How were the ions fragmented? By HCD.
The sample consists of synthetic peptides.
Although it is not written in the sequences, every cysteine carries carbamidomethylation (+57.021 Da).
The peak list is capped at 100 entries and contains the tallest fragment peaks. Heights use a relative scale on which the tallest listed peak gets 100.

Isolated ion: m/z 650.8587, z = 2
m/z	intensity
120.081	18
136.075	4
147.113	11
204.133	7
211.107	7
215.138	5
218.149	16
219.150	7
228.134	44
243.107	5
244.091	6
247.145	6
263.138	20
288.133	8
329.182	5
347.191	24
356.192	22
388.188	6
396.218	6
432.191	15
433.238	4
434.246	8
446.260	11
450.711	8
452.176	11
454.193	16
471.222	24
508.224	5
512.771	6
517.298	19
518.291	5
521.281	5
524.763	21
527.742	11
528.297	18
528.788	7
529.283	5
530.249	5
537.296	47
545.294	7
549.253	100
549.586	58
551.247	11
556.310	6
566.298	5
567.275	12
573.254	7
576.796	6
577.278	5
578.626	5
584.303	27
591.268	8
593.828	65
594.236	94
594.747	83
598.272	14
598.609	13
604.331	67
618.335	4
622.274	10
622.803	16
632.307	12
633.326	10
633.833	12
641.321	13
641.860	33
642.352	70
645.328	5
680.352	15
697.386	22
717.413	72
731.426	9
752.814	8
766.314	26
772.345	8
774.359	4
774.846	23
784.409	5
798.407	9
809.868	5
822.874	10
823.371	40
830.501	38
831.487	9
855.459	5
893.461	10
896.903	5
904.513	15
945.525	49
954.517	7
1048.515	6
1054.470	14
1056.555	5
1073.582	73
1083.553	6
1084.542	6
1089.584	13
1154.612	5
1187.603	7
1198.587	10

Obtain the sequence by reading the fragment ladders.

The neutral mass calculated from the precursor m/z 650.8587 and charge 2+ is 1299.703 Da.

Series: y; read from: C-terminus; start: water plus a proton (19.018):
y1 147.113: +128.095 = K
y2 218.149: +71.036 = A
y3 347.191: +129.042 = E
y4 446.260: +99.069 = V
y5 517.298: +71.038 = A
y6 604.331: +87.033 = S
y7 717.413: +113.082 = L/I
y8 830.501: +113.088 = L/I
y9 945.525: +115.024 = D
y10 1073.582: +128.057 = Q
Beyond the last y ion, up to the whole peptide (MH+): 227.13 = possibly A + R, or L/I + N, or Q + V

b ions, from the N-terminus, starting at a proton (1.007):
b2 228.134: +227.127 = possibly A + R, or L/I + N, or Q + V
b3 356.192: +128.058 = Q
b4 471.222: +115.030 = D
b5 584.303: +113.081 = L/I
b6 697.386: +113.083 = L/I
b7 784.409: +87.023 = S
b8 855.459: +71.050 = A
b9 954.517: +99.058 = V
b10 1083.553: +129.036 = E
Mass difference, last b ion to MH+ minus H2O: 199.15 = possibly A + K

Sequence with mass gaps: {227.127}QDLLSAVEAK. I and L are not distinguished.

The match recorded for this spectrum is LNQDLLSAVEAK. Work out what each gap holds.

- LN: calculated 227.127, observed 227.127
Total: 1299.703 Da calculated, 1299.703 Da from the precursor.

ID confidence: 99%
Peak assignments: y1 at 147.11, b2-17 at 211.11, y2 at 218.15, b2 at 228.13, int NQ at 243.11, int QD at 244.09, y3-18 at 329.18, y3 at 347.19, b3 at 356.19, y4 at 446.26, b4-17 at 454.19, b4 at 471.22, y5 at 517.30, y10-18^2+ at 528.30, y10-17^2+ at 528.79, y10^2+ at 537.30, a5 at 556.31, b5-18 at 566.30, b5-17 at 567.28, b5 at 584.30, y6 at 604.33, p-18^2+ at 641.86, p-17^2+ at 642.35, b6-17 at 680.35, b6 at 697.39, y7 at 717.41, b7 at 784.41, y8 at 830.50, b8 at 855.46, y9 at 945.53, b9 at 954.52, y10-17 at 1056.56, y10 at 1073.58, b10 at 1083.55, b11 at 1154.61